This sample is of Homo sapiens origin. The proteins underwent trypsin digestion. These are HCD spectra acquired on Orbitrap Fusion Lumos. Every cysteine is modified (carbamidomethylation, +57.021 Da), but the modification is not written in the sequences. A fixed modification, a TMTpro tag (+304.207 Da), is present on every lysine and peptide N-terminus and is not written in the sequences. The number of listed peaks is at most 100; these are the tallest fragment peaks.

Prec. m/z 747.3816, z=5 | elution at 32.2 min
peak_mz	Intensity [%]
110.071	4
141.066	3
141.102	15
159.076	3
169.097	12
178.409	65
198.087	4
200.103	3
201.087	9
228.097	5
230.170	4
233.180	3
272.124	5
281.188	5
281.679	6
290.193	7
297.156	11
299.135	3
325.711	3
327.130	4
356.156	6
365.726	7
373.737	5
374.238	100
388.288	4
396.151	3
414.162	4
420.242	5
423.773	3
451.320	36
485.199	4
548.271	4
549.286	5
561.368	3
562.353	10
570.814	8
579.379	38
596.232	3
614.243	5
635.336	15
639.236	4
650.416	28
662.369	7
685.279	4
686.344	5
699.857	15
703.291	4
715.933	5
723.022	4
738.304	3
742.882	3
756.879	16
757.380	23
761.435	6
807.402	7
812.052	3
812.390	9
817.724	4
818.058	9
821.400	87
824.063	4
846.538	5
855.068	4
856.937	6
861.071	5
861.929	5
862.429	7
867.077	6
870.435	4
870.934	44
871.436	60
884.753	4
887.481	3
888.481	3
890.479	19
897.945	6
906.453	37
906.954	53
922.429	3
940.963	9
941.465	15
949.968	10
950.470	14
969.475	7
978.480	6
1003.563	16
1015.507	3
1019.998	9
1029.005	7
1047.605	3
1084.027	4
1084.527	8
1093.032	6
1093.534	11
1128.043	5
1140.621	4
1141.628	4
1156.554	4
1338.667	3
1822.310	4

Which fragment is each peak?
[(110.071, "imm. H"), (141.066, "internal AS-H2O"), (141.102, "internal PA-CO"), (159.076, "internal AS"), (169.097, "internal PA"), (200.103, "internal AQ"), (201.087, "internal EA"), (272.124, "internal AEA"), (281.679, "y2-NH3++"), (290.193, "y2++"), (297.156, "internal PAQ"), (325.711, "y3++"), (365.726, "y4-NH3++"), (374.238, "y4++"), (396.151, "internal HEE"), (420.242, "b1"), (423.773, "y5++"), (451.320, "y1"), (549.286, "b2"), (561.368, "y2-H2O"), (562.353, "y2-NH3"), (570.814, "b7++"), (579.379, "y2"), (635.336, "b8++"), (650.416, "y3"), (662.369, "b3"), (699.857, "b9++"), (756.879, "b10++"), (757.380, "b10++ isotope"), (761.435, "b4"), (812.390, "b11-H2O++"), (821.400, "b11++"), (846.538, "y5"), (861.929, "b12-H2O++"), (862.429, "b12-NH3++"), (870.934, "b12++"), (871.436, "b12++ isotope"), (890.479, "b5"), (897.945, "b13-NH3++"), (906.453, "b13++"), (906.954, "b13++ isotope"), (940.963, "b14-H2O++"), (941.465, "b14-NH3++"), (949.968, "b14++"), (950.470, "b14++ isotope"), (969.475, "b15-H2O++"), (978.480, "b15++"), (1003.563, "b6"), (1019.998, "b16-H2O++"), (1029.005, "b16++"), (1084.027, "b17-H2O++"), (1084.527, "b17-NH3++"), (1093.032, "b17++"), (1093.534, "b17++ isotope"), (1128.043, "b18-NH3++"), (1140.621, "b7"), (1141.628, "b7 isotope"), (1156.554, "b19-NH3++")]

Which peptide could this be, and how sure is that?
1. DEIVEIHEENEVASGTQSGGTEAEAVPAQK: very high, 99%

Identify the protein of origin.
A-kinase anchor protein 12 (AKAP12, Q02952), residues 1189 to 1218.